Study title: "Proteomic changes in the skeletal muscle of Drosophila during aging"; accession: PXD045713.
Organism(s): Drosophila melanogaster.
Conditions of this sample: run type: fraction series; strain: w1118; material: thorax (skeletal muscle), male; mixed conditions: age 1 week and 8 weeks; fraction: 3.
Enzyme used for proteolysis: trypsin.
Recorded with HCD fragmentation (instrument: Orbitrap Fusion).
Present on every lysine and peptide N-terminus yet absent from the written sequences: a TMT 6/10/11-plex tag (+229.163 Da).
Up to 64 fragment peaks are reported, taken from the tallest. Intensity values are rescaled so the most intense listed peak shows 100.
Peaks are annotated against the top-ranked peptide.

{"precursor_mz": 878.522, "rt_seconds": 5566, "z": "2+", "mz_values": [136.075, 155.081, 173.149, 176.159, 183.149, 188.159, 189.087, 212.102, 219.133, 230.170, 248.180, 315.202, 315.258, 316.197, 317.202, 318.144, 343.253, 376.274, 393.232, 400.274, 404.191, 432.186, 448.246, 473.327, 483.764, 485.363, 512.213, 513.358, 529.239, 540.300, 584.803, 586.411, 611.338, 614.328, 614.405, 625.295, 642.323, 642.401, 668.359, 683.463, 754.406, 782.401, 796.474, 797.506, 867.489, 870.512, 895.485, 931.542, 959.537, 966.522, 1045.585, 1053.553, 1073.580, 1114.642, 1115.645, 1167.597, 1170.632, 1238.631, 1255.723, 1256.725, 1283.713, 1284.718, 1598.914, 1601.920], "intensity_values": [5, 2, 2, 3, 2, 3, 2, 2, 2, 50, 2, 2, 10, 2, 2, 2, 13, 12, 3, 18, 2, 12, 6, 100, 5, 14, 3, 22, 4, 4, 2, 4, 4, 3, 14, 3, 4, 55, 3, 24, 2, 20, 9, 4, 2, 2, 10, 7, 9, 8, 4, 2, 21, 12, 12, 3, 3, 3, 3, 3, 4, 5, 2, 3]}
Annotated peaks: {"y2": 473.327, "b4": 642.401, "intact tag": 230.170, "y4": 683.463, "b3": 513.358, "b8": 1073.580, "b2": 400.274, "a4": 614.405, "a3": 485.363, "b1": 343.253, "y1": 376.274, "y8 13C": 1115.645, "y8": 1114.642, "int. PGYN": 432.186, "a1": 315.258, "b6": 796.474, "b7": 959.537, "a7": 931.542, "b10 13C": 1284.718, "immonium Y": 136.075, "b10": 1283.713, "y5": 797.506, "int. PGYNP": 529.239, "y3": 586.411, "int. PGYNPL": 642.323, "a8": 1045.585, "b9": 1170.632, "a10 13C": 1256.725, "a10": 1255.723, "int. NP": 212.102, "int. PGY": 318.144, "int. PG": 155.081}
Call: LGLEPGYNPLPK
P(correct): 0.99
Lower-ranked matches: none in contention
Modifications: only the fixed ones | Molecular formula: C77[13C]8H136N16[15N]2O21 | Share of listed intensity explained: 80% | Backbone bonds with an ion: 10 of 11 | Taxon: Drosophila melanogaster | Precursor neutral mass: 1755.029 Da | Stretches of unproven order: P5-G6